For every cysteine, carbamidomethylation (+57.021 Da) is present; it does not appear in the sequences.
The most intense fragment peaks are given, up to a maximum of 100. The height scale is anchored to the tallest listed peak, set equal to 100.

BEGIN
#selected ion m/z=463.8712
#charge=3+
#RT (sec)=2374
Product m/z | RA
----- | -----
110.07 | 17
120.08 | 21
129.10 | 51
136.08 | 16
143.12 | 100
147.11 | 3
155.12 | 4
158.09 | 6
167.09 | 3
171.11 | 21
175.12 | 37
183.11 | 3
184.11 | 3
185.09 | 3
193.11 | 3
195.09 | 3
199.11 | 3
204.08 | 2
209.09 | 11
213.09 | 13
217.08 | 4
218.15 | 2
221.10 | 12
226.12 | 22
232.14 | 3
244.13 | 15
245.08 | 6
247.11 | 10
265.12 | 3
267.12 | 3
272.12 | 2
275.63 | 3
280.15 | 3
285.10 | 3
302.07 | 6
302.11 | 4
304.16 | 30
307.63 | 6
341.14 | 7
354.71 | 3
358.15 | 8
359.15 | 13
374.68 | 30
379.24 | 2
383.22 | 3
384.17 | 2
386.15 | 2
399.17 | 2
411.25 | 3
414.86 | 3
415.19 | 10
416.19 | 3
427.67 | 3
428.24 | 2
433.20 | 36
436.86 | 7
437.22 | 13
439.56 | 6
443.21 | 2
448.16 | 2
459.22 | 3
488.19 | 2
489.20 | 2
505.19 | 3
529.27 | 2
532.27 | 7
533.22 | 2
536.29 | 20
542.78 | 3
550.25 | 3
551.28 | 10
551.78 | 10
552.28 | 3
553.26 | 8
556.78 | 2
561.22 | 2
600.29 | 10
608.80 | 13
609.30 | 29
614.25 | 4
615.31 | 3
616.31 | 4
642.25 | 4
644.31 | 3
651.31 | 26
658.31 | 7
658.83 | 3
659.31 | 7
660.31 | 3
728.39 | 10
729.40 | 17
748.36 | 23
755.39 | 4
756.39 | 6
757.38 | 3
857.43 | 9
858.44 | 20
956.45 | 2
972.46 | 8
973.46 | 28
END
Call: M(ox)HYGHPDVFDR
Confidence: near certain
Molecular formula: C61H84N18O18S
Calculated mass: 1388.5932 Da
Intensity explained: 28%
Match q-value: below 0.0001
Precursor neutral mass: 1388.592 Da
Residues the ladder does not order: F9-D10
Fragment annotation: 175.12 y1 +R, 437.22 y3 +FD, 536.29 y4 +V, 651.31 y5 +D, 748.36 y6 +P, 374.68 y6++, 443.21 y7++ +H, 553.26 y9++ +YG, 414.86 y10+++ +H, 285.10 b2 +M(ox)H, 448.16 b3 +Y, 505.19 b4 +G, 642.25 b5 +H, 427.67 b7++ +PD, 158.09 y1-NH3, 221.10 b2-CH4SO, 384.17 b3-CH4SO, 614.25 a5, 358.15 int. HYG, 459.22 int. PDVF, 110.07 Imm-H, 120.08 Imm-F, 136.08 Imm-Y

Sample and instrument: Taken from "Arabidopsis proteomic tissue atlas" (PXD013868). This sample is of Arabidopsis thaliana origin. Sample details: strain: Columbia-0; genotype: wild type. The proteins underwent trypsin digestion. For these measurements the instrument was Q Exactive HF and fragmentation was done by HCD.